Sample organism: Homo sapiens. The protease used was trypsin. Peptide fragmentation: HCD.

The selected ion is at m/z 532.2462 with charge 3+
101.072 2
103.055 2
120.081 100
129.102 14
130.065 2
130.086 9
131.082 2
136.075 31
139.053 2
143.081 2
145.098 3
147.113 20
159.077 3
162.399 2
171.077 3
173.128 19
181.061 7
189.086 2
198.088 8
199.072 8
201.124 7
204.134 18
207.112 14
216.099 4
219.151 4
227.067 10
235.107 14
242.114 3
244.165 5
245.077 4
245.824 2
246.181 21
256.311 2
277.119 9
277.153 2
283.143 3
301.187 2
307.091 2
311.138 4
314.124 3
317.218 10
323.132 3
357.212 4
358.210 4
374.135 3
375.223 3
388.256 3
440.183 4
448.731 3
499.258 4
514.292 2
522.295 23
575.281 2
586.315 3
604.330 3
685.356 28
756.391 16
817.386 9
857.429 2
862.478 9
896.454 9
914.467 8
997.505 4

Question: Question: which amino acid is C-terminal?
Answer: K, lysine.

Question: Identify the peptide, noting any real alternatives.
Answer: EDFSTTGTAYFEVK - 0.99

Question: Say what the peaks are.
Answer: imm. F = 120.08, y1-H2O+ = 129.10, y1-NH3+ = 130.09, int TG-CO = 131.08, imm. Y = 136.08, y1+ = 147.11, int TG = 159.08, int ST-H2O = 171.08, int ST = 189.09, int FS-CO = 207.11, b2-H2O+ = 227.07, int FS = 235.11, b2+ = 245.08, y2+ = 246.18, int FE = 277.12, int YF-CO = 283.14, int YF = 311.14, y3-H2O+ = 357.21, b3-H2O+ = 374.14, y3+ = 375.22, int YFE = 440.18, y8-H2O++ = 448.73, y9-H2O++ = 499.26, y4+ = 522.30, y5+ = 685.36, y6+ = 756.39, y8-H2O+ = 896.45, y8+ = 914.47, y9-H2O+ = 997.51

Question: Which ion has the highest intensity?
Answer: m/z 120.081 = imm. F; the immonium ion of phenylalanine.

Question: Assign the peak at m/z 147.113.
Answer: What appears at m/z 147.113 is y1+, namely the last residue (K), charge 1+.

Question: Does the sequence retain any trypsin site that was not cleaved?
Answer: No, none.